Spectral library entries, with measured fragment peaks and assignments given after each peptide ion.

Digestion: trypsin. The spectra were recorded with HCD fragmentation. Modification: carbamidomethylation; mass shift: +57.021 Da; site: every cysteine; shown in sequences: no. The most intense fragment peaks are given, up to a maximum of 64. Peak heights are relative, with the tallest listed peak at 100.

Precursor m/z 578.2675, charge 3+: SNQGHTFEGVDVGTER
[157.061,13]
[158.094,12] "y1-NH3"
[159.077,10]
[173.128,11]
[175.120,33] "y1"
[185.056,20] "b2-NH3"
[187.109,32]
[195.873,9]
[199.181,65]
[202.084,13] "b2"
[203.067,15]
[210.026,42]
[226.157,13]
[227.174,12]
[231.062,44]
[235.082,13]
[235.120,14]
[242.151,30]
[244.166,83]
[246.182,22]
[252.109,39]
[302.098,17]
[304.162,10] "y2"
[341.220,59]
[355.070,11]
[355.645,10]
[381.226,42]
[383.236,9]
[405.212,10] "y3"
[446.220,10]
[459.736,11]
[462.232,100] "y4"
[506.732,11]
[559.134,10]
[561.301,56] "y5"
[569.300,12]
[608.387,11]
[610.166,10]
[625.269,21] "b6"
[676.325,83] "y6"
[734.365,20]
[766.482,13]
[816.299,14]
[832.422,26] "y8"
[833.413,12]
[852.506,14]
[853.478,21]
[901.375,10] "b8"
[913.359,28]
[914.371,30]
[927.307,17]
[929.316,17]
[931.331,72]
[941.383,14] "b9-NH3"
[958.408,41] "b9"
[1041.449,11]
[1042.430,16]
[1044.422,17]
Probability: 99%

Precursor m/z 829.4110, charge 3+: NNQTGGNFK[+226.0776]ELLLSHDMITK
[184.072,40]
[187.108,30]
[187.144,32]
[195.040,18]
[201.123,19]
[212.067,45] "b2-NH3"
[215.140,34]
[225.100,22]
[228.132,28]
[229.093,57] "b2"
[233.165,36]
[248.161,52] "y2"
[261.162,33]
[310.158,100]
[323.098,30]
[340.125,39] "b3-NH3"
[344.196,24]
[357.148,34] "b3"
[458.196,30] "b4"
[472.290,26]
[484.226,23]
[517.508,23]
[630.394,22]
[685.301,20]
[717.292,25]
[744.378,47] "y6"
[781.300,22]
[812.380,26]
[817.430,31]
[827.436,29] "y12 2+"
[831.403,73] "y7"
[944.485,58] "y8"
[959.491,32]
[986.507,24] "y15 2+"
[1002.499,30]
[1015.018,22] "y16 2+"
[1015.520,69]
[1030.543,31]
[1057.567,44] "y9"
[1065.534,30] "y17 2+"
[1066.025,45]
[1140.559,27]
[1272.650,34]
[1299.715,40] "y11"
[1397.679,27]
Probability: 90%

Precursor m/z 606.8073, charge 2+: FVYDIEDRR
[129.102,33]
[129.891,6]
[130.086,13]
[136.076,52] "immonium Y"
[147.113,18]
[166.114,17]
[175.119,52] "y1"
[219.149,100] "a2"
[235.144,7]
[245.614,7]
[247.145,49] "b2"
[313.208,9] "y2-H2O"
[331.220,50] "y2"
[344.691,59] "y5 2+"
[359.999,10]
[378.009,21]
[380.004,16]
[429.227,7] "y3-NH3"
[483.738,30] "y7 2+"
[525.236,17] "b4"
[533.271,9] "y8 2+"
[558.274,8]
[589.004,15]
[597.786,7]
[636.266,8]
[671.355,10] "y5-NH3"
[688.386,13]
[784.464,9]
[786.375,12] "y6-NH3"
[803.402,11] "y6"
[810.343,8]
[906.429,12]
[948.448,17] "y7-H2O"
[949.442,45] "y7-NH3"
[966.047,7]
[966.472,9] "y7"
[999.441,10]
[1056.490,11]
Probability: 99%